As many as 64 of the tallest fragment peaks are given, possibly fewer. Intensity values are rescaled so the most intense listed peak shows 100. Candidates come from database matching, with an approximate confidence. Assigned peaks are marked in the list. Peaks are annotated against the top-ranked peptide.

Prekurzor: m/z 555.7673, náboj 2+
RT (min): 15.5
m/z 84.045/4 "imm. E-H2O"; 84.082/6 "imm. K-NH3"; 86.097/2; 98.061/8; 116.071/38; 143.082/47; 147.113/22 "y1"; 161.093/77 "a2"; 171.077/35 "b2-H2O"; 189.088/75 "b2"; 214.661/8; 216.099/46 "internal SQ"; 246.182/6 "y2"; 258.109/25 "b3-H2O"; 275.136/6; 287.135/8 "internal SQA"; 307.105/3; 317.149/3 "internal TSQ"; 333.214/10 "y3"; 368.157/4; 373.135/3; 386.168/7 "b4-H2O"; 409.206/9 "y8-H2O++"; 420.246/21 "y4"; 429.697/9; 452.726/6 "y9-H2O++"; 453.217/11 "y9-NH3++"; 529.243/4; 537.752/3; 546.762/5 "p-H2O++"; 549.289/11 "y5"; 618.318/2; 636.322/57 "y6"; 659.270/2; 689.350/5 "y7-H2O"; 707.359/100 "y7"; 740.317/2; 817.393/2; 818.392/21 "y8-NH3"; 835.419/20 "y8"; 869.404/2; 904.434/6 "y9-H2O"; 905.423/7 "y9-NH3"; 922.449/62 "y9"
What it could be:
  STSQASESSVK 99%
Chemical formula: C43H75N13O21; Theoretical neutral mass: 1109.5200 Da; Error: +0.0 ppm; Bond coverage: 9 of 10; Stretches of unproven order: S1-T2

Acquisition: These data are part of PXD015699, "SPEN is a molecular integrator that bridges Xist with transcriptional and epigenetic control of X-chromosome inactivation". Material from Mus musculus was analysed. Recorded for this sample: material: nuclear extract; extract: GFP-trap immunoprecipitate. Protein cleavage by trypsin. Fragmentation: HCD; instrument: Q Exactive HF-X.